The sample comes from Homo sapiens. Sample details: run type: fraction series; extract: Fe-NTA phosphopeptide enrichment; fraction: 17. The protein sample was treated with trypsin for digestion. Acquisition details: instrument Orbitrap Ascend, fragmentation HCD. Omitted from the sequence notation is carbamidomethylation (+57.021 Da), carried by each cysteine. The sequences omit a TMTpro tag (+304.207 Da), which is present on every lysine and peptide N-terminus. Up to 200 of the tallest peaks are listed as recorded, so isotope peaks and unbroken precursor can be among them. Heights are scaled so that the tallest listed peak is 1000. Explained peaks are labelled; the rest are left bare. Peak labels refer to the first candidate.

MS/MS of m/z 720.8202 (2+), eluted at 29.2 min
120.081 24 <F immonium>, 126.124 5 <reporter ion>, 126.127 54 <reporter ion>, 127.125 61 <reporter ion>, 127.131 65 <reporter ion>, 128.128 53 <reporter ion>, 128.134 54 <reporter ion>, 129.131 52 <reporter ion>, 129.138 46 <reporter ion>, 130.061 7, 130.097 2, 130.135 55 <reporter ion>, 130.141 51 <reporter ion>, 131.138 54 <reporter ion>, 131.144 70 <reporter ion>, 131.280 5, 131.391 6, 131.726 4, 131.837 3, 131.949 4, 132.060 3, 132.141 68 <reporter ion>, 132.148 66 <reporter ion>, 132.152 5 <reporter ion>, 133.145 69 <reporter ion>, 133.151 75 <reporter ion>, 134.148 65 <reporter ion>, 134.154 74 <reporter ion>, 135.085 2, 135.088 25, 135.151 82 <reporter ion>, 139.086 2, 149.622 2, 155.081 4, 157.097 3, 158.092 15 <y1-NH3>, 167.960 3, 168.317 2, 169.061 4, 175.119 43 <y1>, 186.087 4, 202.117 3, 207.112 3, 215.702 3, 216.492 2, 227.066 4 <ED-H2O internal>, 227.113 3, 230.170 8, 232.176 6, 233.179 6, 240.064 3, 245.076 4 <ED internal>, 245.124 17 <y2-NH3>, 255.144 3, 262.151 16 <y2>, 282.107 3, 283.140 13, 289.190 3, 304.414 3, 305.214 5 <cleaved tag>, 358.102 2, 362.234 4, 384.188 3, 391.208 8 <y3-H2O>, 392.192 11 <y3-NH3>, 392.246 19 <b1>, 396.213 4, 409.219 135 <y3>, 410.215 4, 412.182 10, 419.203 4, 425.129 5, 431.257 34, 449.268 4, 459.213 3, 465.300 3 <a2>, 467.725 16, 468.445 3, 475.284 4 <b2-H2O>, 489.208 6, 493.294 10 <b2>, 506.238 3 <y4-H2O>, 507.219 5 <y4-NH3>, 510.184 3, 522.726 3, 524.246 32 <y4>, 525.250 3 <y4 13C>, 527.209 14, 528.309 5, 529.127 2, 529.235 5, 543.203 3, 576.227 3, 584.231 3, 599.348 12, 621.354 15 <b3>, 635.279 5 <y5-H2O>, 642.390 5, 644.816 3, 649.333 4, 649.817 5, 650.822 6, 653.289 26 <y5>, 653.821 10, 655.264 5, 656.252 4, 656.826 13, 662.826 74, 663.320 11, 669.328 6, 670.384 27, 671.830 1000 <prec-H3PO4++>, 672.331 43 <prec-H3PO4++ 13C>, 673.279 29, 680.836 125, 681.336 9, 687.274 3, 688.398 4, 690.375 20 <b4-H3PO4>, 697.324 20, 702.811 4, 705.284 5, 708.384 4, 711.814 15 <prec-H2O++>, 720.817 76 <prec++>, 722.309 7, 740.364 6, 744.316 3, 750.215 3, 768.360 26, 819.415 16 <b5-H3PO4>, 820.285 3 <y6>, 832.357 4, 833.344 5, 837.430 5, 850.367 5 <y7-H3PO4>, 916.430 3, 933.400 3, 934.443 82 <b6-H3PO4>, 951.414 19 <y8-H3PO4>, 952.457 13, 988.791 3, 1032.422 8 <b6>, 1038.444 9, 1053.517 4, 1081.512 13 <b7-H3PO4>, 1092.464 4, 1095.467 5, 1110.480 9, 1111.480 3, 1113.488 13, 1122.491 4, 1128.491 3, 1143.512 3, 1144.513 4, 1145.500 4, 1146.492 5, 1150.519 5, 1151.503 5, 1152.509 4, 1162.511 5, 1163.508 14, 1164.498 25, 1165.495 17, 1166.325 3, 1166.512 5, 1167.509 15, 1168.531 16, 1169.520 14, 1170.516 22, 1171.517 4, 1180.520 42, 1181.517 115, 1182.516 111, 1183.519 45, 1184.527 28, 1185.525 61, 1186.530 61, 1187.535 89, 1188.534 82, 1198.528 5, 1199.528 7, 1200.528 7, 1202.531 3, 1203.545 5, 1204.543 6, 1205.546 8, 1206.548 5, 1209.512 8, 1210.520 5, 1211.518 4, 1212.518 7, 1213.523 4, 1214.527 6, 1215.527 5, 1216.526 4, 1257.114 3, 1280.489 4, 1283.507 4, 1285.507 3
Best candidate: STQS[+79.9663]EDFSR
ID confidence: 0.99
Alternatives: none
Calculated mass: 1439.6254 Da; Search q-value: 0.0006; Source protein: Ras GTPase-activating protein nGAP (RASAL2, Q9UJF2); Protein positions: 838-846; Taxon: Homo sapiens